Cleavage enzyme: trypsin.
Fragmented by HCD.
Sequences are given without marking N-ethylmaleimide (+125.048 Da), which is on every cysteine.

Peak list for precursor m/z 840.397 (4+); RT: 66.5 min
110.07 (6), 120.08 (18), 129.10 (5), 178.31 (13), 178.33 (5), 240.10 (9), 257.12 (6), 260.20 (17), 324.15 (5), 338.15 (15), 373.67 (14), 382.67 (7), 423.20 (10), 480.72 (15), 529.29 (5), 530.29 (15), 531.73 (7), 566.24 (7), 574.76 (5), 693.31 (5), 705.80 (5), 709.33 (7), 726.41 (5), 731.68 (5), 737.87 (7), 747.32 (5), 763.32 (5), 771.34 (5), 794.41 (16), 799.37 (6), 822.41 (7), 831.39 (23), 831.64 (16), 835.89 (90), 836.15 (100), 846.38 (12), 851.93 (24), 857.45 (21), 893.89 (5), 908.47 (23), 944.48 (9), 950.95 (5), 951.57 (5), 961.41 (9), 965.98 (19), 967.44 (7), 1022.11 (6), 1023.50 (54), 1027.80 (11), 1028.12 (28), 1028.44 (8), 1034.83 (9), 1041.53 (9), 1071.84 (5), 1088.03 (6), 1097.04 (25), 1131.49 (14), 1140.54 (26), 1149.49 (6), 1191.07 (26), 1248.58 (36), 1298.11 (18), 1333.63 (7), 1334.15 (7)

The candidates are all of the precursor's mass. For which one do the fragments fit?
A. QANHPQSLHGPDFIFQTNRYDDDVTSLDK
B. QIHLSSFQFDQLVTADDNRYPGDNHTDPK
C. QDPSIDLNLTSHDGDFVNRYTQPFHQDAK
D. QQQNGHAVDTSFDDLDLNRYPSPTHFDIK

Select D (QQQNGHAVDTSFDDLDLNRYPSPTHFDIK).

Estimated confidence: 99%
Identified fragments: 110.07 imm(H), 120.08 imm(F), 129.10 y1-H2O, 240.10 b2-NH3, 257.12 b2, 260.20 y2, 338.15 b6-H2O++, 373.67 b7-H2O++, 382.67 b7++, 423.20 b8-H2O++, 480.72 b9-H2O++, 531.73 b10-NH3++, 574.76 b11-H2O++, 693.31 b6, 705.80 b13-H2O++, 731.68 y18+++, 737.87 y12++, 747.32 b7-NH3, 763.32 b14-H2O++, 794.41 y13++, 835.89 p-H2O++++, 836.15 p-NH3++++, 846.38 b8-NH3, 851.93 y14++, 857.45 y7, 908.47 y15++, 944.48 y8, 961.41 b9-NH3, 965.98 y16++, 1023.50 y17++, 1034.83 y27+++, 1041.53 y9, 1088.03 y18-H2O++, 1097.04 y18++, 1140.54 y19++, 1149.49 b11-NH3, 1191.07 y20++, 1248.58 y21++, 1298.11 y22++, 1333.63 y23++